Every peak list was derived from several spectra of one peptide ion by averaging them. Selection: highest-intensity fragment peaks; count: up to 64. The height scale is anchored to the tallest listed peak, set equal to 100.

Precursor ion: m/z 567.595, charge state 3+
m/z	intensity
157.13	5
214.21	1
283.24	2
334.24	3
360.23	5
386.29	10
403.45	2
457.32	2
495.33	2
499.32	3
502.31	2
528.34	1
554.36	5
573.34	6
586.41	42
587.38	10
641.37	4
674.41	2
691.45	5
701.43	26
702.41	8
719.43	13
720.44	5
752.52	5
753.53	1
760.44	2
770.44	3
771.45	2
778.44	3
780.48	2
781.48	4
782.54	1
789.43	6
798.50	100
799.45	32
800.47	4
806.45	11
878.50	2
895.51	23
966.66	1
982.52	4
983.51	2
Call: THFDAFSPPDFYTR
Certainty: near certain
Mods: none; Elemental formula: C80H105N19O23; Theoretical neutral mass: 1699.7631 Da; Cleavages seen: 6 of 13
Fragment matches: y_1-H2O = 157.13, b_6++ = 360.23, b_3 = 386.29, b_5-H2O = 554.36, y_4 = 586.41, y_4 M+1 = 587.38, a_6 = 691.45, y_5 = 701.43, y_5 M+1 = 702.41, b_6 = 719.43, b_6 M+1 = 720.44, y_6-H2O = 780.48, y_6-NH3 = 781.48, y_6-NH3 M+1 = 782.54, y_6 = 798.50, y_6 M+1 = 799.45, b_7 = 806.45, y_7 = 895.51

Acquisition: organism=Zea mays. Fragmentation was carried out by HCD. Fragments were measured at unit resolution, so match them within 0.5 m/z.